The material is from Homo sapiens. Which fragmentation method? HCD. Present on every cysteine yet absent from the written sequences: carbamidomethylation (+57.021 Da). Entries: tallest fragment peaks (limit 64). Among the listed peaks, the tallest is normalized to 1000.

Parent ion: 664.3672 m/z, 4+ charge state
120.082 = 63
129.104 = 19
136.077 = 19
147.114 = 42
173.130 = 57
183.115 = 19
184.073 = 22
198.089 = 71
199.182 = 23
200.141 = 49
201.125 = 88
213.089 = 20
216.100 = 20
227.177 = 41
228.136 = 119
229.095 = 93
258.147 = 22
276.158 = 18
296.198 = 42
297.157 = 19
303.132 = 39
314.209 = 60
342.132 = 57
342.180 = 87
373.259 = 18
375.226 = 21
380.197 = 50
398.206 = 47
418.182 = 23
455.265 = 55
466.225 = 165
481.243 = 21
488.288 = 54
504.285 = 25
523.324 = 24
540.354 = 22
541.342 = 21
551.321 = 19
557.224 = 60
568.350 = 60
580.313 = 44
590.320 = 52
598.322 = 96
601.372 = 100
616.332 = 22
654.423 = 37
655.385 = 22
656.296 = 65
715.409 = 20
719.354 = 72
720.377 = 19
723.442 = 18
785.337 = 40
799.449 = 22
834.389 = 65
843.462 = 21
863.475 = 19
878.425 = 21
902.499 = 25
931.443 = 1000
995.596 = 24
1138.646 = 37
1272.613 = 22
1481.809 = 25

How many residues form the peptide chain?
Length: 25 residues.

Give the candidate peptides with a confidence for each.
  GSASLTVVQLSILINNIPDESQVEK | 0.99

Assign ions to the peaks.
| m/z | ion |
|---|---|
| 147.114 | y1 |
| 276.158 | y2 |
| 375.226 | y3 |
| 590.320 | y5 |
| 719.354 | y6 |
| 834.389 | y7 |
| 931.443 | y8 |
| 466.225 | y8++ |
| 1272.613 | y11 |
| 216.100 | b3 |
| 303.132 | b4 |
| 616.332 | b7 |
| 715.409 | b8 |
| 843.462 | b9 |
| 129.104 | y1-H2O |
| 258.147 | y2-H2O |
| 198.089 | b3-H2O |
| 398.206 | b5-H2O |
| 598.322 | b7-H2O |
| 1138.646 | b12-H2O |
| 173.130 | int. SL-CO |
| 183.115 | int. SL-H2O |
| 199.182 | int. IL-CO |
| 200.141 | int. VQ-CO |
| 201.125 | int. SL |
| 213.089 | int. PD |
| 227.177 | int. IL |
| 228.136 | int. VQ |
| 229.095 | int. NN |
| 296.198 | int. LTV-H2O |
| 314.209 | int. LTV |
| 342.132 | int. PDE |
| 342.180 | int. INN |
| 455.265 | int. LINN |
| 557.224 | int. PDESQ |
| 656.296 | int. PDESQV |

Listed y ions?
y1, y2, y3, y5, y6, y7, y8 and y11.

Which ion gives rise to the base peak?
m/z 931.443 is labelled y8, which refers to the last 8 residues (PDESQVEK), charge 1+.